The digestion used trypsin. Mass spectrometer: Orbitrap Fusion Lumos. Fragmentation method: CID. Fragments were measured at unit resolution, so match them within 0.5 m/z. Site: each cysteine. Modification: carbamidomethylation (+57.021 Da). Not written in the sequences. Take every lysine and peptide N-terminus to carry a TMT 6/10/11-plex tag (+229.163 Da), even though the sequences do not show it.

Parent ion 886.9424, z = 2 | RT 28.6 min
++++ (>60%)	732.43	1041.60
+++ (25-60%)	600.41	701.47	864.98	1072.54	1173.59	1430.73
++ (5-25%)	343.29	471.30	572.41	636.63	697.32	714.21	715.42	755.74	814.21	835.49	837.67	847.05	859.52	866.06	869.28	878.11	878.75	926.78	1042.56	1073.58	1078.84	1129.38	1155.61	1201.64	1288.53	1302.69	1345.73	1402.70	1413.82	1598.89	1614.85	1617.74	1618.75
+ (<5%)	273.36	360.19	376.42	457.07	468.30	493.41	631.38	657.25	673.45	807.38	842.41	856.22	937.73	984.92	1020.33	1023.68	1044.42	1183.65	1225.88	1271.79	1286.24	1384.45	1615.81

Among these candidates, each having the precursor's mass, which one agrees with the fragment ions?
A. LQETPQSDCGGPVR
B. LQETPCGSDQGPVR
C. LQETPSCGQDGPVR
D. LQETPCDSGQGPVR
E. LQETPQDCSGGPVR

Selected: E, LQETPQDCSGGPVR. Matches among the b and y ions: 15 for A, 12 for B, 12 for C, 13 for D and 19 for E.

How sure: 0.99
Peak labels: 732.43 y7 | 1072.54 y10 | 1173.59 y11 | 1302.69 y12 | 1430.73 y13 | 343.29 b1 | 471.30 b2 | 600.41 b3 | 701.47 b4 | 1041.60 b7 | 1201.64 b8 | 1288.53 b9 | 1345.73 b10 | 1402.70 b11 | 1598.89 b13 | 468.30 y5-NH3 | 715.42 y7-NH3 | 1155.61 y11-H2O | 1023.68 b7-H2O | 1183.65 b8-H2O | 673.45 a4 | 572.41 y6 or a3 | 878.11 p-H2O^2 | 1042.56 b7+i | 1073.58 y10+i